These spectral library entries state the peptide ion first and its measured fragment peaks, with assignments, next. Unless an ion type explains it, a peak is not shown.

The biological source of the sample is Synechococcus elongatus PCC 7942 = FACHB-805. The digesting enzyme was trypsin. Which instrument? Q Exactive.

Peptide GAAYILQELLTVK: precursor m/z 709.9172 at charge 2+
101.071,18 "a2+"
129.066,32 "b2+"
129.102,8 "y1-H2O+"
130.086,10 "y1-NH3+"
136.076,100 "immonium Y"
147.113,19 "y1+"
197.129,6 "int(LT-H2O)"
199.180,5 "int(IL-CO)"
200.103,57 "b3+"
207.113,24 "int(AY-CO)"
215.139,6 "int(LT)"
227.175,4 "int(IL)"
235.107,14 "int(AY)"
242.150,15 "int(LQ)"
243.133,5 "int(EL)"
246.181,9 "y2+"
249.160,18 "int(YI-CO)"
258.108,7 "int(QE)"
277.154,9 "int(YI)"
335.171,25 "a4+"
347.229,25 "y3+"
348.192,4 "int(AYI)"
363.166,19 "b4+"
371.192,24 "int(LQE)"
448.255,11 "a5+"
460.313,13 "y4+"
476.251,8 "b5+"
484.276,16 "int(ILQE)"
573.396,9 "y5+"
702.439,10 "y6+"
813.472,9 "y7-NH3+"
830.498,17 "y7+"
943.581,30 "y8+"
1056.665,11 "y9+"
1219.723,4 "y10+"
Match probability: 0.99

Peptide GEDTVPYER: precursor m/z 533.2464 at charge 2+
102.055,15 "immonium E"
136.076,4 "immonium Y"
158.092,4 "y1-NH3+"
159.076,40 "a2+"
173.128,6 "int(TV-CO)"
175.119,32 "y1+"
183.113,4 "int(TV-H2O)"
187.071,38 "b2+"
189.087,5 "int(DT-CO)"
199.071,7 "int(DT-H2O)"
201.123,2 "int(TV)"
217.082,15 "int(DT)"
227.066,4 "int(ED-H2O)"
233.128,12 "int(PY-CO)"
245.076,3 "int(ED)"
261.123,9 "int(PY)"
282.642,6 "y4++"
284.087,3 "b3-H2O+"
287.135,5 "y2-NH3+"
293.113,3 "int(YE)"
302.098,7 "b3+"
304.162,3 "y2+"
385.135,16 "b4-H2O+"
390.165,4 "int(PYE)"
403.146,9 "b4+"
450.197,4 "y3-NH3+"
467.225,4 "y3+"
484.203,2 "b5-H2O+"
546.265,2 "y4-H2O+"
547.250,16 "y4-NH3+"
564.277,100 "y4+"
663.346,9 "y5+"
764.393,14 "y6+"
861.409,2 "y7-H2O+"
879.419,18 "y7+"
Match probability: 0.99

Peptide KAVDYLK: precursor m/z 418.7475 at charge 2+
101.108,7 "a1+"
129.102,100 "y1-H2O+"
130.086,46 "y1-NH3+"
136.076,62 "immonium Y"
143.118,26 "int(AV-CO)"
147.113,59 "y1+"
171.113,9 "int(AV)"
182.129,4 "b2-H2O+"
183.113,12 "b2-NH3+"
187.108,5 "int(VD-CO)"
200.139,4 "b2+"
215.102,4 "int(VD)"
251.102,12 "int(DY-CO)"
260.197,17 "y2+"
279.097,7 "int(DY)"
281.197,3 "b3-H2O+"
282.181,4 "b3-NH3+"
286.139,24 "int(AVD)"
299.208,5 "b3+"
378.166,11 "int(VDY)"
392.181,5 "int(DYL)"
397.208,15 "b4-NH3+"
410.233,4 "p-NH3++"
414.234,8 "b4+"
423.260,16 "y3+"
449.203,9 "int(AVDY)"
538.287,9 "y4+"
560.270,5 "b5-NH3+"
577.297,7 "b5+"
637.356,12 "y5+"
708.392,26 "y6+"
Match probability: 0.99